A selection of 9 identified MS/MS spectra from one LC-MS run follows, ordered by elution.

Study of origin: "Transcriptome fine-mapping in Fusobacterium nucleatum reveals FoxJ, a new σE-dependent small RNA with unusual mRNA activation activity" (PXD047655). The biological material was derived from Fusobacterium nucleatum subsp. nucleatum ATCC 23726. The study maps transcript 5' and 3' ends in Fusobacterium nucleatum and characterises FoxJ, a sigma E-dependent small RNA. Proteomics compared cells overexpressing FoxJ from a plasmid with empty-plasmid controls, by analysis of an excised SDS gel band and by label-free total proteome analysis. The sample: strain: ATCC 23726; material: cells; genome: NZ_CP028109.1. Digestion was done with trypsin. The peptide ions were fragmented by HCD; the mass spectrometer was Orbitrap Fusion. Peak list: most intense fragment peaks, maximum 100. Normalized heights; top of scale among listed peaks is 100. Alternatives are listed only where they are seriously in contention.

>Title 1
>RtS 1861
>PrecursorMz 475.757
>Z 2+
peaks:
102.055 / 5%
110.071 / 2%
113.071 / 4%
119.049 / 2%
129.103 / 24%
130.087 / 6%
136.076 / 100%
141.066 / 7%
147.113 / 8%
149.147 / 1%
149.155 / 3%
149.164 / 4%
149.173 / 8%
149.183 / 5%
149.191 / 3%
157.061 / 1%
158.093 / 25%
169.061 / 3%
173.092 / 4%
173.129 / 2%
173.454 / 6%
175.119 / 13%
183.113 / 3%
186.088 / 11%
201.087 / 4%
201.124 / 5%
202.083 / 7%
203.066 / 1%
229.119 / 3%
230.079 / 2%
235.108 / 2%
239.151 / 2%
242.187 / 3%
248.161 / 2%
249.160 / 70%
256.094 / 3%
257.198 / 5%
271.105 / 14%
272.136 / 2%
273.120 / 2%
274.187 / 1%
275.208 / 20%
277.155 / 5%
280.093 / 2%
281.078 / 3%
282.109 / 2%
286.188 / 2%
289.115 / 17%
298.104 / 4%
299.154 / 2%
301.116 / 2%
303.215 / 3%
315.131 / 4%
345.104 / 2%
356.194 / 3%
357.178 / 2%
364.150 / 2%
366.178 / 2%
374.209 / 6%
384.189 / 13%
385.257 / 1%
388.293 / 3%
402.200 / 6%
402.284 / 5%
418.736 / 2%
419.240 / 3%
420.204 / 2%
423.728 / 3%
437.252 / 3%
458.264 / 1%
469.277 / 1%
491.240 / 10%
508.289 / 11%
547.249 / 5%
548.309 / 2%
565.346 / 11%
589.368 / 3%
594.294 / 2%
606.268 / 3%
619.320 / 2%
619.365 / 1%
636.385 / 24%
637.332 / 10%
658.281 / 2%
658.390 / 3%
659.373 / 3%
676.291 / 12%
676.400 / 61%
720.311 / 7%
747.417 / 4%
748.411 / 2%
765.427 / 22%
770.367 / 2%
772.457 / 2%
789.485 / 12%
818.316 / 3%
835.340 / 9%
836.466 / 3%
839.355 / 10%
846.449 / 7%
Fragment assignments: 102.055 immonium E, 129.103 y1-H2O, 130.087 y1-NH3, 136.076 immonium Y, 147.113 y1, 158.093 a2, 169.061 b2-NH3, 186.088 b2, 286.188 y2-NH3, 298.104 b3-NH3, 303.215 y2, 315.131 b3, 364.150 int. EAY, 374.209 y6-H2O++, 385.257 y3-NH3, 402.284 y3, 418.736 y7++, 419.240 int. YVR, 565.346 y4, 636.385 y5, 747.417 y6-H2O, 765.427 y6, 836.466 y7
Interpretation: NAEAYVRK
Reliability: 0.99
Organism: Fusobacterium nucleatum
Residues the ladder does not order: none
Probable co-eluting peptide: IDNDAMNR/2 at m/z 474.71, with 175.119 y1, 229.119 b2, 420.204 y3, 491.240 y4, 606.268 y5, 720.311 y6, 835.340 y7

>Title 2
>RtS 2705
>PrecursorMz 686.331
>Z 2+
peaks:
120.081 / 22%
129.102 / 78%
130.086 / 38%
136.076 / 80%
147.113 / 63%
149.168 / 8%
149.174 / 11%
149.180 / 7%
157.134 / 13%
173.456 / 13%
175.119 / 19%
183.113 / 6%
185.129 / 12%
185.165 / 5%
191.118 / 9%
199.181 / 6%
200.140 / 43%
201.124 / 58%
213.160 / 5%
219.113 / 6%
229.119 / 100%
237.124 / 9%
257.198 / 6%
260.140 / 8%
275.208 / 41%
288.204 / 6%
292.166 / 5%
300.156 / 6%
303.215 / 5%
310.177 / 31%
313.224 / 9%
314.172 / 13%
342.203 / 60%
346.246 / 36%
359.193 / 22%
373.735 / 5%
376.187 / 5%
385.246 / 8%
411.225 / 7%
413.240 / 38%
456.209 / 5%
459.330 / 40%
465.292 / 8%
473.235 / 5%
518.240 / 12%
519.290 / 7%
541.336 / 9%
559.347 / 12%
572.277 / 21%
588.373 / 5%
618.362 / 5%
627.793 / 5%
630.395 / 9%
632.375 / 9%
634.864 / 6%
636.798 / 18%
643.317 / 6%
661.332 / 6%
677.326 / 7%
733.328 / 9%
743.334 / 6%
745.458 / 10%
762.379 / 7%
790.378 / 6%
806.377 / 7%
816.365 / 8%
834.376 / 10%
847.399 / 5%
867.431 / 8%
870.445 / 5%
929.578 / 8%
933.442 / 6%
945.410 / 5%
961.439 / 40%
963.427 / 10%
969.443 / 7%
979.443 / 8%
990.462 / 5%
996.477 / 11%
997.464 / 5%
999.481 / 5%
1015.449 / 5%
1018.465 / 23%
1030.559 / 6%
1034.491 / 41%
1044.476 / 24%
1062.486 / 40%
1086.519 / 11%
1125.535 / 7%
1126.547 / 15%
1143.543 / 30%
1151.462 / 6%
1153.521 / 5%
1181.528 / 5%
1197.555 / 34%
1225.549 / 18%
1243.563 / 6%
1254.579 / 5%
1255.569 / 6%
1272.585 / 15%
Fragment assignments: 120.081 immonium F, 129.102 y1-H2O, 130.086 y1-NH3, 136.076 immonium Y, 147.113 y1, 201.124 a2, 229.119 b2, 292.166 y2-H2O, 310.177 y2, 376.187 b3, 411.225 y3, 572.277 y9++, 627.793 y10-H2O++, 636.798 y10++, 643.317 b5-H2O, 661.332 b5, 677.326 precursor-H2O++, 762.379 a6, 790.378 b6, 847.399 b7, 867.431 y7, 933.442 a8, 961.439 b8, 979.443 y8-NH3, 996.477 y8, 1034.491 a9, 1044.476 b9-H2O, 1062.486 b9, 1125.535 y9-H2O, 1143.543 y9, 1197.555 a10, 1225.549 b10, 1254.579 y10-H2O, 1255.569 y10-NH3, 1272.585 y10
Interpretation: VEFEREGNTYK
Reliability: 0.99
Organism: Fusobacterium nucleatum
Residues the ladder does not order: none

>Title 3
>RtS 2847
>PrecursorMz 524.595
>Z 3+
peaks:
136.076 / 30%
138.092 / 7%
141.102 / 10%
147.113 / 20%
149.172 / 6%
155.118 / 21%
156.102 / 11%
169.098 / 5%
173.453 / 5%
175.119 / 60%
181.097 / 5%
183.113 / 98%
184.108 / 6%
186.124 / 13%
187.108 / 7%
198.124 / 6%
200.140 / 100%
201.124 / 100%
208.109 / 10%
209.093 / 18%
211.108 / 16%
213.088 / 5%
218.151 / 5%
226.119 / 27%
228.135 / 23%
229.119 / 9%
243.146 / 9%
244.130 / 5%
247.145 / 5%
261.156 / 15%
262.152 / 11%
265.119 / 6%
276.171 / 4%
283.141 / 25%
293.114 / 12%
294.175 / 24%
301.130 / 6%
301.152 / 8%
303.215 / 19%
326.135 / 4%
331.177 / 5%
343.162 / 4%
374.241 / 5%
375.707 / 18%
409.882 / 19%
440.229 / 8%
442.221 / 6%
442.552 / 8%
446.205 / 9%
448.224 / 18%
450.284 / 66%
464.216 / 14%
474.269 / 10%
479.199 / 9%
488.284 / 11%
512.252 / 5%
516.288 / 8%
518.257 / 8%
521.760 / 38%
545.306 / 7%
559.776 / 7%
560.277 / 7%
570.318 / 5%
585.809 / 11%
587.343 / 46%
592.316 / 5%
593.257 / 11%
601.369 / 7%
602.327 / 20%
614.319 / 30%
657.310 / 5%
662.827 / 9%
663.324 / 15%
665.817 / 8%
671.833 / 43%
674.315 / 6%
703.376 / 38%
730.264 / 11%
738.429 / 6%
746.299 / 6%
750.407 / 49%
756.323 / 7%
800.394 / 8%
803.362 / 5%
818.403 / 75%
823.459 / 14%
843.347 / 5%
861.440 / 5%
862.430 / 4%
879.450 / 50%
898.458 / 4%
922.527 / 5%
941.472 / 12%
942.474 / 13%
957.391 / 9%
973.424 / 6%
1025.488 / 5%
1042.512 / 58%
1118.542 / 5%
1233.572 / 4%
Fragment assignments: 136.076 immonium Y, 147.113 y1, 226.119 b2-NH3, 243.146 b2, 244.130 y2-NH3, 261.156 y2, 374.241 y3, 488.284 y4, 559.776 y9++, 560.277 y9++ isotope, 601.369 y5, 738.429 y6, 898.458 y7, 1118.542 y9
Interpretation: KNPNGYC(+57.02)HINLNK
Reliability: 0.90
Organism: Fusobacterium nucleatum
Residues the ladder does not order: K1-N2, P3-N4, G5-Y6
Probable co-eluting peptide: NIDTGAGLER/2 at m/z 523.27, with 175.119 y1, 228.135 b2, 343.162 b3, 474.269 y4, 545.306 y5, 602.327 y6, 703.376 y7, 818.403 y8

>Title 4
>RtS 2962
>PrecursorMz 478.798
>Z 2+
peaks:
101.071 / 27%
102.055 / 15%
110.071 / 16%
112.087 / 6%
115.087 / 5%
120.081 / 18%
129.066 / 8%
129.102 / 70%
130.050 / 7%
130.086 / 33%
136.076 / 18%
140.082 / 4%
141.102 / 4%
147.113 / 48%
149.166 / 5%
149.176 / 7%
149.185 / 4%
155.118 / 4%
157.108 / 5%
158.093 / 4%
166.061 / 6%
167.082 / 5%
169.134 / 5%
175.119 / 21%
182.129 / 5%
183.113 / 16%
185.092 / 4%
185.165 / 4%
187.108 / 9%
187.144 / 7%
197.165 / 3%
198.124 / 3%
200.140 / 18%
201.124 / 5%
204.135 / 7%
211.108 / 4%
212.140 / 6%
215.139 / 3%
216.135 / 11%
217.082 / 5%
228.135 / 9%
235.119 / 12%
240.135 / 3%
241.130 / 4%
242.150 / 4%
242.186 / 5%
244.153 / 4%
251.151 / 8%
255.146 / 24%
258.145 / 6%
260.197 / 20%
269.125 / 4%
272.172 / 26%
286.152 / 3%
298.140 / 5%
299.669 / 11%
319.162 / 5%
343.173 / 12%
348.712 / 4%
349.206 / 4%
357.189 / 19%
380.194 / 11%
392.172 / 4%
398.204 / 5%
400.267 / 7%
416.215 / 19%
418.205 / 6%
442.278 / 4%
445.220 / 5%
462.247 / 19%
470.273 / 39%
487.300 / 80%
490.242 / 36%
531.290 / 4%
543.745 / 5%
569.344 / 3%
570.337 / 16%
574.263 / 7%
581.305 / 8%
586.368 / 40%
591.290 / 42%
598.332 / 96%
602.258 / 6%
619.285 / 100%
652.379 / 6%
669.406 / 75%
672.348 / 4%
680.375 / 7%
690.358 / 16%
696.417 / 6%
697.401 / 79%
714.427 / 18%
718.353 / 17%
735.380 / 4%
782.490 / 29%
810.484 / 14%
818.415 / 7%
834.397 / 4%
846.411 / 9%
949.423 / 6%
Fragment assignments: 101.071 immonium Q, 102.055 immonium E, 112.087 immonium R-NH3, 129.102 y1-H2O, 130.086 y1-NH3, 147.113 y1, 242.186 y2-H2O, 260.197 y2, 299.669 b5++, 349.206 b6++, 357.189 b3, 442.278 a4, 470.273 b4, 570.337 a5, 581.305 b5-NH3, 598.332 b5, 669.406 a6, 680.375 b6-NH3, 697.401 b6, 782.490 a7, 810.484 b7
Interpretation: RAELQVLK
Reliability: 0.95
Organism: Fusobacterium nucleatum
Residues the ladder does not order: R1-E3
Probable co-eluting peptide: REGFEVQVSKPR/3 at m/z 477.93, with 175.119 y1, 272.172 y2, 286.152 b2, 343.173 b3, 400.267 y3, 487.300 y4, 490.242 b4, 586.368 y5, 619.285 b5, 714.427 y6, 718.353 b6, 846.411 b7

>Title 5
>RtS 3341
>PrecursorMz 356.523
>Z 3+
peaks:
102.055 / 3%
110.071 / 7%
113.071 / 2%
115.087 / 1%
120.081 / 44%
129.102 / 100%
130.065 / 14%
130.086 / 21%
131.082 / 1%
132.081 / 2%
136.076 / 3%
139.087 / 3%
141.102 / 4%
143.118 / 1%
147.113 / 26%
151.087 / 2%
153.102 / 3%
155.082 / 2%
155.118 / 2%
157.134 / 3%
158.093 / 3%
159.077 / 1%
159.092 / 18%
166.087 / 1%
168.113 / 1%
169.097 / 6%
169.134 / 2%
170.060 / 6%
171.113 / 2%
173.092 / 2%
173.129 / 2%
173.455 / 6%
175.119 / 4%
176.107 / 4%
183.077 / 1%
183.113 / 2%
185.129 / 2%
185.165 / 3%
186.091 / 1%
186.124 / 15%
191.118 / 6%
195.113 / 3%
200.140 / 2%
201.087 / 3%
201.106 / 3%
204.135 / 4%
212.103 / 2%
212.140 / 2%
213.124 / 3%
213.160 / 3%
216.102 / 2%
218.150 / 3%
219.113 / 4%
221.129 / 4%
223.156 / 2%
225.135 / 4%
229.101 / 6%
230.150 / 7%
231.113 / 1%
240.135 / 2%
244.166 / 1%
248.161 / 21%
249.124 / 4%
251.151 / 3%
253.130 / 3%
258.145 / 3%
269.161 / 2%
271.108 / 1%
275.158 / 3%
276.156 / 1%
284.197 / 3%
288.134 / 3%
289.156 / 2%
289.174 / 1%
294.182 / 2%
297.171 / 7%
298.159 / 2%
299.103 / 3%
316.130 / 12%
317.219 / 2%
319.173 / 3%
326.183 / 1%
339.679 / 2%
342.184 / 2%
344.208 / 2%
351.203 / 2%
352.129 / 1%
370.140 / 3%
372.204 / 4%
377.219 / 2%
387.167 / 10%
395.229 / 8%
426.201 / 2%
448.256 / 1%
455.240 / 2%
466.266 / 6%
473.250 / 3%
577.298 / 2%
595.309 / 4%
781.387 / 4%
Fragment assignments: 102.055 immonium E, 120.081 immonium F, 129.102 y1-H2O, 130.086 y1-NH3, 131.082 a2, 147.113 y1, 159.077 b2, 159.092 immonium W, 230.150 y2-H2O, 248.161 y2, 269.161 b3-H2O, 289.156 y5-H2O++, 298.159 y5++, 372.204 int. GKW, 377.219 y3-H2O, 387.167 int. WEA, 395.229 y3, 448.256 y4-H2O, 455.240 y7++, 466.266 y4, 473.250 b4, 577.298 y5-H2O, 595.309 y5, 781.387 y6
Interpretation: TGKWEAFTK
Reliability: 0.99
Organism: Fusobacterium nucleatum
Residues the ladder does not order: T1-G2

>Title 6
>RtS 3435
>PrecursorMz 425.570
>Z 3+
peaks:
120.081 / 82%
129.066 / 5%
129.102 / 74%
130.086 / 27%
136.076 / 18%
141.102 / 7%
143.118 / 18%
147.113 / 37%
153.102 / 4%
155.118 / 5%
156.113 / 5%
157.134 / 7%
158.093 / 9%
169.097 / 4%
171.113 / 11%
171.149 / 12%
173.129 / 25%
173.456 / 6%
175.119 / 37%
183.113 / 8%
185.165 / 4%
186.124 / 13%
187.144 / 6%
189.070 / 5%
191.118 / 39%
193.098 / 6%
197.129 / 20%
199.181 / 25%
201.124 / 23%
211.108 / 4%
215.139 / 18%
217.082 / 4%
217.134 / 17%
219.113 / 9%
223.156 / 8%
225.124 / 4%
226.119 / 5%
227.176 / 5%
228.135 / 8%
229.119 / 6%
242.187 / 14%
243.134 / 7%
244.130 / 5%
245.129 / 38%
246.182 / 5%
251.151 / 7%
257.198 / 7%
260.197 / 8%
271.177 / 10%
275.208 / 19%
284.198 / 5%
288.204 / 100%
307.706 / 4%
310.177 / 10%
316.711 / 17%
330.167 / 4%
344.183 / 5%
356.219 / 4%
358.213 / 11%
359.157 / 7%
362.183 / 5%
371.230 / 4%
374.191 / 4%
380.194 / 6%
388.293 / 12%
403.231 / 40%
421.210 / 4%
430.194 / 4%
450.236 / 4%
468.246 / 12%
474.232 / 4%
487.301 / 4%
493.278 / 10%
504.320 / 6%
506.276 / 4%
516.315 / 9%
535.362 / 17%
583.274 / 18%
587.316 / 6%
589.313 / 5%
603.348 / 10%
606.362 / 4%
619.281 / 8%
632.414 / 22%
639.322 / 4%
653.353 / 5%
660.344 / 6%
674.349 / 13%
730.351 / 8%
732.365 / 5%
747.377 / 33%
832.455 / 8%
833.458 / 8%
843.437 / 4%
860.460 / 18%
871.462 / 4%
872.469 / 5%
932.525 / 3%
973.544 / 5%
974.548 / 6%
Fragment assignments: 129.102 y1-H2O, 130.086 y1-NH3, 147.113 y1, 189.070 b2, 374.191 y6++, 660.344 y5, 730.351 y6-NH3, 747.377 y6, 843.437 b8, 860.460 y7, 973.544 y8, 974.548 y8 isotope
Interpretation: MGILLSNNREK
Reliability: 0.90
Organism: Fusobacterium nucleatum
Residues the ladder does not order: M1-G2, R9-E10

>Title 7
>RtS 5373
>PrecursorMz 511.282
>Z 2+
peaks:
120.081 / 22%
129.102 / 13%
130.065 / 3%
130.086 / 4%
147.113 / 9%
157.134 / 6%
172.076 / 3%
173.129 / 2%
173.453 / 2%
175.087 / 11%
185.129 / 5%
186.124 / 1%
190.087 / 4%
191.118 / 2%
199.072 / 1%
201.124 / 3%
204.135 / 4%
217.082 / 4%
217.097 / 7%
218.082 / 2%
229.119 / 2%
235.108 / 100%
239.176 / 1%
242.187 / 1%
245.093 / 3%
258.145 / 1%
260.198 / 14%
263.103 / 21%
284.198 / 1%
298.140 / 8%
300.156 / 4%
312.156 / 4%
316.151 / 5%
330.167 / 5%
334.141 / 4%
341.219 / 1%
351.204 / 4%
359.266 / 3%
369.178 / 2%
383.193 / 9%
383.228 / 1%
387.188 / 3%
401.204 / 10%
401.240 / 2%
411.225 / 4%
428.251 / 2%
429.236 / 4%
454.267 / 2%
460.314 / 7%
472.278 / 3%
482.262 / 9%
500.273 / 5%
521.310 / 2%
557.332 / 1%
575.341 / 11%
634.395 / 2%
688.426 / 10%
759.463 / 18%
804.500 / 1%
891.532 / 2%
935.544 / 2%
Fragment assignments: 120.081 immonium F, 129.102 y1-H2O, 130.086 y1-NH3, 147.113 y1, 157.134 int. AI-CO, 173.129 int. TV-CO, 185.129 int. AI, 199.072 int. DT-H2O, 201.124 int. TV, 217.082 int. DT, 229.119 int. ID, 235.108 a2, 242.187 y2-H2O, 245.093 b2-H2O, 260.198 y2, 263.103 b2, 298.140 int. DTV-H2O, 300.156 int. AID, 312.156 int. IDT-H2O, 316.151 int. DTV, 330.167 int. IDT, 334.141 b3, 359.266 y3, 401.204 int. AIDT, 429.236 int. IDTV, 460.314 y4, 557.332 y5-H2O, 575.341 y5, 688.426 y6, 759.463 y7
Interpretation: DFAIDTVIK
Reliability: 0.99
Organism: Fusobacterium nucleatum
Residues the ladder does not order: D1-F2
Probable co-eluting peptide: KSGILGLFGK/2 at m/z 510.32, with 204.135 y2, 351.204 y3, 521.310 y5, 634.395 y6, 804.500 y8, 891.532 y9

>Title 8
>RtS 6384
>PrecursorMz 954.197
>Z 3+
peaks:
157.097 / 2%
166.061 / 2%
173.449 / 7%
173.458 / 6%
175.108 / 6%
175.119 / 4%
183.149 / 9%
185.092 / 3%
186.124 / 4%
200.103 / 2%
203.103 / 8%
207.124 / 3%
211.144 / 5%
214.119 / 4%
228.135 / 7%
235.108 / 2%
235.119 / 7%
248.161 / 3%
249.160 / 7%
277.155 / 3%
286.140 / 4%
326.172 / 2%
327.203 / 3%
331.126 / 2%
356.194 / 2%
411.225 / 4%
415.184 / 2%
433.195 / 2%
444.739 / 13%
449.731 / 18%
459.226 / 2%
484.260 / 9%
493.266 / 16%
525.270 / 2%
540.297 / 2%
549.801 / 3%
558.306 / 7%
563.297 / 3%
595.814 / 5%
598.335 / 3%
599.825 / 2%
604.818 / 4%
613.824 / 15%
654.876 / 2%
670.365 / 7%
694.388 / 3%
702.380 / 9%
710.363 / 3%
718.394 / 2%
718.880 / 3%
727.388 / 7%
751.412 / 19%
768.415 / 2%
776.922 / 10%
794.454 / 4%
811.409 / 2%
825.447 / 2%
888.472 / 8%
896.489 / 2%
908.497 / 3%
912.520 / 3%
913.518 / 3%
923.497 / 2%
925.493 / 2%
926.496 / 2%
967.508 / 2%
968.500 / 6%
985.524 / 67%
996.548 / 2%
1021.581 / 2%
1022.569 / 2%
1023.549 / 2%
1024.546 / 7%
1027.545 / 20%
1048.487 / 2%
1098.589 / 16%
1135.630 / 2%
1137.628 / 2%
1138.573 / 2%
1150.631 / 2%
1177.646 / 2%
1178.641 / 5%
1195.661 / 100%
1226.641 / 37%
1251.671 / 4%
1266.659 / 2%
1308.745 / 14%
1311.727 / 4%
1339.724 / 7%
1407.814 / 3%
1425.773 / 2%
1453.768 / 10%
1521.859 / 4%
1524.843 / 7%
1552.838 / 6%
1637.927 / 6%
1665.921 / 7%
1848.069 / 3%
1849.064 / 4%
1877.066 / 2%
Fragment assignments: 175.108 a2, 175.119 y1, 183.149 int. PL-CO, 185.092 b2-H2O, 186.124 int. NV-CO, 200.103 int. AQ, 203.103 b2, 207.124 int. PH-CO, 211.144 int. PL, 214.119 int. NV, 228.135 int. IN, 235.119 int. PH, 286.140 b3-H2O, 326.172 int. PLD, 327.203 int. INV, 356.194 int. QIN, 415.184 b4-H2O, 433.195 b4, 444.739 y8++, 484.260 y9-H2O++, 493.266 y9++, 525.270 int. PLDAQ, 563.297 int. PHGSAL, 598.335 y11++, 604.818 b11-H2O++, 613.824 b11++, 654.876 y12++, 670.365 b12++, 694.388 y6, 702.380 b6, 718.880 b13-NH3++, 727.388 b13++, 751.412 y7, 768.415 b14-NH3++, 776.922 b14++, 888.472 y8, 912.520 b8, 913.518 b8 isotope, 967.508 y9-H2O, 968.500 y9-NH3, 985.524 y9, 1022.569 y19-H2O++, 1027.545 b9, 1098.589 b10, 1177.646 y11-H2O, 1178.641 y11-NH3, 1195.661 y11, 1226.641 b11, 1308.745 y12, 1311.727 a12, 1339.724 b12, 1407.814 y13, 1425.773 a13, 1453.768 b13, 1521.859 y14, 1524.843 a14, 1552.838 b14, 1637.927 a15, 1665.921 b15
Interpretation: TTTEIRPLDAQINVLPIPHGSALFTR
Reliability: 0.99
Organism: Fusobacterium nucleatum
Residues the ladder does not order: T3-E4, I5-R6, P7-L8, P16-I17, S21-T25

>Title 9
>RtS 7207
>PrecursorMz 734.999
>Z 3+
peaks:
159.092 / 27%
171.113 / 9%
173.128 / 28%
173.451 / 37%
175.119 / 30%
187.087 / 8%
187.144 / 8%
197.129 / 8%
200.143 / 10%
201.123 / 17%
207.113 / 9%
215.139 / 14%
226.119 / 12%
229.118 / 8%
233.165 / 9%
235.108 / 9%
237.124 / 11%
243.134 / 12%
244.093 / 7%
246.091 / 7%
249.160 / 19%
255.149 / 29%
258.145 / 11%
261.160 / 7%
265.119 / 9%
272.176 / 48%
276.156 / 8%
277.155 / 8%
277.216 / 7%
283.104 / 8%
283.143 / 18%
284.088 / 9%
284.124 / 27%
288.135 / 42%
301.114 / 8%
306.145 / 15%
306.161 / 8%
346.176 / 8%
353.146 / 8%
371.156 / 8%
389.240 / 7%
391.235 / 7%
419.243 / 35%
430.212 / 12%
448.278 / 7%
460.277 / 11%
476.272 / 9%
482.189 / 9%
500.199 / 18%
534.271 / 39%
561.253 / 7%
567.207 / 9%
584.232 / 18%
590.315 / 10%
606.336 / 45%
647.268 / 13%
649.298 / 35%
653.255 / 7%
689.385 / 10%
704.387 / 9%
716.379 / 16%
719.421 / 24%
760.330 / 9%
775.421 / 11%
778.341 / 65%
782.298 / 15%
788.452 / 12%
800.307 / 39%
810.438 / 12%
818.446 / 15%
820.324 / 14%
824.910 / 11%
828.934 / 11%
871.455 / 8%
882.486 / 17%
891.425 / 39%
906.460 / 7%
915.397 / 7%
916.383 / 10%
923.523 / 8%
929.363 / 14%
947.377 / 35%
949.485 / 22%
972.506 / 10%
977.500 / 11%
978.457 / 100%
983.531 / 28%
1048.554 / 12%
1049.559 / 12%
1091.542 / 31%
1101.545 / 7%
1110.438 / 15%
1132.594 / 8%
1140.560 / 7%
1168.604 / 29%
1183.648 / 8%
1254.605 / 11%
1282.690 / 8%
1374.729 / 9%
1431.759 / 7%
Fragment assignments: 476.272 y4, 704.387 y6, 775.421 y7, 906.460 y8, 916.383 b10, 977.500 y9, 1140.560 y10
Interpretation: (-17.03)-QYGGAGGDNLM(+15.99)YAMAVEELSK
Reliability: 0.90
Organism: Fusobacterium nucleatum
Residues the ladder does not order: Q1-L10, V16-E17, E18-K21
Probable co-eluting peptide: QGDPGESEFYLSLEDDLMR/3 at m/z 734.33, with 175.119 y1, 301.114 b3, 306.161 y2, 419.243 y3, 534.271 y4, 584.232 b6, 649.298 y5, 778.341 y6, 800.307 b8, 891.425 y7, 947.377 b9, 978.457 y8, 1091.542 y9, 1110.438 b10, 1254.605 y10